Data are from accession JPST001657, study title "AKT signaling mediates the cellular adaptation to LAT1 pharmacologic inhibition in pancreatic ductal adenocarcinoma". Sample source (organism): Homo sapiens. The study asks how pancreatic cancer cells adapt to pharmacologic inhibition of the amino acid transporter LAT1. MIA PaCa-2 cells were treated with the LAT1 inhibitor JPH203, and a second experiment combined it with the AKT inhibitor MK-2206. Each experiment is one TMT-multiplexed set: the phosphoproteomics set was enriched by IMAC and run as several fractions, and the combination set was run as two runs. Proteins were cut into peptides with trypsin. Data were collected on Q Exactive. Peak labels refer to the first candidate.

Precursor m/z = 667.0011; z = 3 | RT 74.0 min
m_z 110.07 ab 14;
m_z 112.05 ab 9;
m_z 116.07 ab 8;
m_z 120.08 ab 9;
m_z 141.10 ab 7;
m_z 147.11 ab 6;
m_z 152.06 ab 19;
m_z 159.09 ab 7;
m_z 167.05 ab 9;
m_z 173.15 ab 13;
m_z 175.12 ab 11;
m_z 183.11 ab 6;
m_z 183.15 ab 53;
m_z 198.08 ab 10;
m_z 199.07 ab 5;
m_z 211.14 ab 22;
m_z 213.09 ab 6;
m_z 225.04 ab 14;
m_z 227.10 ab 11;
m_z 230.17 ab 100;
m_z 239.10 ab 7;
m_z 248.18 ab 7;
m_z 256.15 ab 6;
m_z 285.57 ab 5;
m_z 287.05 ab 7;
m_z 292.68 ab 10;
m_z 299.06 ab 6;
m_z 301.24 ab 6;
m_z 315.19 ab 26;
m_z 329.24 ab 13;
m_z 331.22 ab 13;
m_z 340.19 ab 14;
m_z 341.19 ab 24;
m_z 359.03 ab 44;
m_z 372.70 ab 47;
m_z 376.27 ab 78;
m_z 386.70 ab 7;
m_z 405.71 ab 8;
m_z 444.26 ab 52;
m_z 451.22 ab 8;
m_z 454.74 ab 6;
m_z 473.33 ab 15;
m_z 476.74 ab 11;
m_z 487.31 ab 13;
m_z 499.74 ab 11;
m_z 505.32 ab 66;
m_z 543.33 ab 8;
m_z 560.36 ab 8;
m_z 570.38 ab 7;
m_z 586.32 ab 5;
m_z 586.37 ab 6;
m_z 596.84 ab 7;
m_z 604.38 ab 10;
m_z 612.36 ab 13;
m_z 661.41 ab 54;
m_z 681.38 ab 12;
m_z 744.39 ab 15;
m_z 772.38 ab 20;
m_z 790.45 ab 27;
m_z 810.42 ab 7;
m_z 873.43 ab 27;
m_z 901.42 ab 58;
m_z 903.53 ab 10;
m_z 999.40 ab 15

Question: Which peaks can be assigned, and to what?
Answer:
ion	m/z
y1 +K(+229.16)	376.27
y2 +E	505.32
y3 +V	604.38
y4 +G	661.41
y5 +E	790.45
y6 +L	903.53
b1 +(+229.16)-V	329.24
b2 +D	444.26
b3 +V	543.33
b6 +S(+79.97)C(+57.02)E	999.40
y2-H2O	487.31
y3-H2O	586.37
b4-H3PO4	612.36
b5-H3PO4	772.38
b6-H3PO4	901.42
a1	301.24
int EPL	340.19
intact tag	230.17

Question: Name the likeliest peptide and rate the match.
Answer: (+229.16)-VDVS(+79.97)C(+57.02)EPLEGVEK(+229.16) (0.99)

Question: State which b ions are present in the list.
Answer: b1, b2, b3 and b6.

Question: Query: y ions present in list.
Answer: y1, y2, y3, y4, y5 and y6.

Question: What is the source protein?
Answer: TP53-binding protein 1 (TP53BP1, Q12888), residues 768 to 780.

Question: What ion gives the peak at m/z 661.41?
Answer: The peak at m/z 661.41 belongs to y4, i.e. the last 4 residues (GVEK), charge 1+.